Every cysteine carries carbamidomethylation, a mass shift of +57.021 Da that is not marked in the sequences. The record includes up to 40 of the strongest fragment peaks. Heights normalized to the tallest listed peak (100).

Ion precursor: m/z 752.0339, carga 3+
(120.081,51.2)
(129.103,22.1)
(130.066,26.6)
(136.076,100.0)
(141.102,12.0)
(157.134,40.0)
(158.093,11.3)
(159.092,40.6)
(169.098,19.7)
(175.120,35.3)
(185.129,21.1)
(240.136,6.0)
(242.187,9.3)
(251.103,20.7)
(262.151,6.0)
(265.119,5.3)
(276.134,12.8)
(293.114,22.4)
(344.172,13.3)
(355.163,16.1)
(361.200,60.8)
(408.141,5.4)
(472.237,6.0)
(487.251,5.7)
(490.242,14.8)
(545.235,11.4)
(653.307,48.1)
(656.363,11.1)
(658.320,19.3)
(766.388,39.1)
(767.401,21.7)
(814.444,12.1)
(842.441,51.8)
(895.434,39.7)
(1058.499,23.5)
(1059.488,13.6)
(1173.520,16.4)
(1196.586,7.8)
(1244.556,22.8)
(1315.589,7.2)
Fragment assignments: 175.120 is y1, 361.200 is y2, 490.242 is y3, 653.307 is y4, 766.388 is y5, 895.434 is y6, 1058.499 is y7, 1173.520 is y8, 1244.556 is y9, 1315.589 is y10, 185.129 is b2, 656.363 is b6, 842.441 is b7, 1196.586 is b11, 158.093 is y1-17, 344.172 is y2-17, 472.237 is y3-18, 157.134 is a2, 814.444 is a7, 141.102 is internal-PA-28, 169.098 is internal-PA, 240.136 is internal-PAA, 242.187 is internal-LK, 265.119 is internal-YE-28, 293.114 is internal-YE, 355.163 is internal-PAAD, 408.141 is internal-DYE, 545.235 is internal-KDDW, 136.076 is imm(Y), 159.092 is imm(W)
Best match: AILKDDWPAADYEIYEWR - 99%
Formula: C106H148N24O31 | Share of listed intensity explained: 79% | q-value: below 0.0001 | Protein match: Bacterial repeat domain-containing protein (HMPREF9195_01529, A0AA87TEI9) | Precursor neutral mass: 2253.080 Da

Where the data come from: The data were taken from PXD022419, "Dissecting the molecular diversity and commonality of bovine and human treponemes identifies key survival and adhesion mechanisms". Experimental condition: material: cell pellet. The protease used was trypsin. Data acquired on Q Exactive.